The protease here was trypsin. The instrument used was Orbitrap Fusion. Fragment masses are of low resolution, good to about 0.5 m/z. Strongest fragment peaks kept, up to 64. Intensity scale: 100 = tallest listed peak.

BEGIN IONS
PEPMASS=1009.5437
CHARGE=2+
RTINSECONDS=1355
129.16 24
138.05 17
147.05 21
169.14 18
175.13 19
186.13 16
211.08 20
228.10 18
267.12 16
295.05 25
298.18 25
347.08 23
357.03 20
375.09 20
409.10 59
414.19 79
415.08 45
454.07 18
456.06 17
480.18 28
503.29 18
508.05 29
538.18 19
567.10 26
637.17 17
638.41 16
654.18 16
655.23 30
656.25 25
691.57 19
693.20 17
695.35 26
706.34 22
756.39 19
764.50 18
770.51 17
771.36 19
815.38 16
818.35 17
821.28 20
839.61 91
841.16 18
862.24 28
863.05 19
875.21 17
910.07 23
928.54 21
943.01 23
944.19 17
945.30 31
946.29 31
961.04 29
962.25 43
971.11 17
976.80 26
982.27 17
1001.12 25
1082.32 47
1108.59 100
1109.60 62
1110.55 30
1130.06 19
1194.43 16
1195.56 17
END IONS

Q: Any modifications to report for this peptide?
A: Reportable modification: yes; carbamidomethylation on C6.

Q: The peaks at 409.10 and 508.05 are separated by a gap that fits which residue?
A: Observed 98.95, residue mass 99.07, matched to valine (V).

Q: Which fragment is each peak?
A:
y(1) 147.05
y(4) 414.19
y(6) 655.23
y(7) 770.51
y(10) 1108.59
y(12)(2+) 691.57
b(2) 295.05
b(3) 409.10
b(4) 508.05
b(5) 637.17
a(2) 267.12
a(4) 480.18
y(10) 13C 1109.60

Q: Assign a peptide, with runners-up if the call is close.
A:
1. MYNVEC[+57.0215]IPIKDIKPGLK - 99%

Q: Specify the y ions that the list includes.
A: y1, y4, y6, y7, y10 and y12.

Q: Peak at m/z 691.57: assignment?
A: m/z 691.57 is assigned as y(12)(2+), that is, the last 12 residues (CIPIKDIKPGLK), charge 2+.

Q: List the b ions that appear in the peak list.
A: b2, b3, b4 and b5.